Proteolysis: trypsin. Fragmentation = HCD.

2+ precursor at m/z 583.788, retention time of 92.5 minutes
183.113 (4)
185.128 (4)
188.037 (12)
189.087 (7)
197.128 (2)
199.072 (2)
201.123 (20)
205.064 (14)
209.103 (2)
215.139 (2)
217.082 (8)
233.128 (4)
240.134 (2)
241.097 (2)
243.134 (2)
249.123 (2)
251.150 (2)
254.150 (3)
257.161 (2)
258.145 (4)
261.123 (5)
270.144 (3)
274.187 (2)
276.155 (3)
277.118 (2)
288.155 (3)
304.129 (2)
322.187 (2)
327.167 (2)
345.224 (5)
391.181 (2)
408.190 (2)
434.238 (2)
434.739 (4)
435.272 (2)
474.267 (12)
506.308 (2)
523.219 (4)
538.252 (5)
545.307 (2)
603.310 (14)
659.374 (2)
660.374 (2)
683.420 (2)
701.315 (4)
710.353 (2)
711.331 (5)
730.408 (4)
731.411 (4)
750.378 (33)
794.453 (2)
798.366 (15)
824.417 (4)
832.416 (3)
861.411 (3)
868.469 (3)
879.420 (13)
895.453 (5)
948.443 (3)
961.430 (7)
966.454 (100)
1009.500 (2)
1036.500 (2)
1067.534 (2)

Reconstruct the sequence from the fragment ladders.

The precursor at m/z 583.788 with charge 2+ has a neutral mass of 1165.561 Da.

y-ion series, C-terminus onward, starting at 19.018 (water plus a proton):
y2 274.187: +255.169 = a gap that may be R + V (this step gives no order)
y3 345.224: +71.037 = A
y4 474.267: +129.043 = E
y5 603.310: +129.043 = E
y6 750.378: +147.068 = F
y7 879.420: +129.042 = E
y8 966.454: +87.034 = S
Delta mass, final y ion to intact peptide (MH+): 200.11 = a gap that may be L/I + S, or T + V (this step gives no order)

b ions: N-terminus first, starting mass one proton (1.007):
b2 201.123: +200.116 = a gap that may be L/I + S, or T + V (this step gives no order)
b3 288.155: +87.032 = S

Sequence with mass gaps: [200.116]SEFEEA[255.169].

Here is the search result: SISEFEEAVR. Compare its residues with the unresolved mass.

200.116 = SI (calculated 200.116)
255.169 = VR (calculated 255.170)
Total: 1165.562 Da calculated, 1165.561 Da from the precursor.

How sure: 0.99
Labelled peaks: {"274.187": "y2 +VR", "345.224": "y3 +A", "474.267": "y4 +E", "603.310": "y5 +E", "750.378": "y6 +F", "879.420": "y7 +E", "966.454": "y8 +S", "201.123": "b2 +SI", "288.155": "b3 +S", "257.161": "y2-NH3", "861.411": "y7-H2O", "948.443": "y8-H2O", "183.113": "b2-H2O", "270.144": "b3-H2O", "189.087": "internal SE-CO", "199.072": "internal SE-H2O", "217.082": "internal SE", "249.123": "internal EF-CO", "277.118": "internal EF"}
Another precursor seems to contribute: GM(+15.99)YPYFDEK, 2+, precursor 583.25. Ions: b2 205.064, y2 276.155, y3 391.181, y4 538.252, y5 701.315, y6 798.366, y7 961.430